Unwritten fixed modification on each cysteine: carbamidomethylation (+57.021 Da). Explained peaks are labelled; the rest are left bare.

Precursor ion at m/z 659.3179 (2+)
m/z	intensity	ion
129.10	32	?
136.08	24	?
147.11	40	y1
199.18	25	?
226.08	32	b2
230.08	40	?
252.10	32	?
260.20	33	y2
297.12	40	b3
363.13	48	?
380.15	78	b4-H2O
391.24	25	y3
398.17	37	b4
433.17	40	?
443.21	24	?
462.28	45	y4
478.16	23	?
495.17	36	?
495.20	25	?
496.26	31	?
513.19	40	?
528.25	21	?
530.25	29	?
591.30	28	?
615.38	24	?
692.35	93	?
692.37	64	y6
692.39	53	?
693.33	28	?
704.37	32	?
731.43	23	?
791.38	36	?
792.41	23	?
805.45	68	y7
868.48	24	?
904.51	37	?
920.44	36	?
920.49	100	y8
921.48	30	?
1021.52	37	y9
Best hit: (-17.03)-QNATDITEAMLK
Confidence: confident
Modified residues: cyclisation to pyroglutamate on the N-terminus
Elemental formula: C55H92N14O21S
Calculated mass: 1316.6282 Da
Matched intensity: 39%
Bonds covered: 9 of 11
Observed mass: 1316.621 Da

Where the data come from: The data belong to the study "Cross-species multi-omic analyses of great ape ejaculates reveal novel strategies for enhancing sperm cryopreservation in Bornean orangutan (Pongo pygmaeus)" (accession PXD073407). The study's record names Pan troglodytes and Pongo pygmaeus. Proteolytic enzyme: trypsin. The mass spectrometer used for acquisition was Orbitrap Fusion.